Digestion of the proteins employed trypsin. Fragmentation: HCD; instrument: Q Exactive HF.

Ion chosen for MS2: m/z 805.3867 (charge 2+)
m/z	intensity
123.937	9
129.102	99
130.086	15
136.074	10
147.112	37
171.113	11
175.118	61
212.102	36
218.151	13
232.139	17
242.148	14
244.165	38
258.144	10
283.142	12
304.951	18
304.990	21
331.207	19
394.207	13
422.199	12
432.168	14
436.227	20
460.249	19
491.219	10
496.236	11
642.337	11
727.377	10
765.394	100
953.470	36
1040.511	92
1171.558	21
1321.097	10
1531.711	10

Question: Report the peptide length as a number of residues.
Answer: Residues: 16.

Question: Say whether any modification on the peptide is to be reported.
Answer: No, nothing to report.

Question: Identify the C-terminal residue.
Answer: Arginine, symbol R.

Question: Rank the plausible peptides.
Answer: GLGPNMSSTPAHEVGR
Match confidence: confident
Other possibilities: none

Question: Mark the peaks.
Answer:
b2 171.113
y1 175.118
int(PN) 212.102
y2 232.139
y3 331.207
b5-NH3 422.199
y4 460.249
y7 765.394
y9 953.470
y10 1040.511
y11 1171.558

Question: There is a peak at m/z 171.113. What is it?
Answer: The peak at m/z 171.113 is the ion b2, which here means the first 2 residues (GL), charge 1+.

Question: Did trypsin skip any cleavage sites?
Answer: Missed sites: 0.

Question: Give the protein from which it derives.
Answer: Peregrin (Brpf1, B2RRD7), residues 871 to 886.

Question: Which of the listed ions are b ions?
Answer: b2.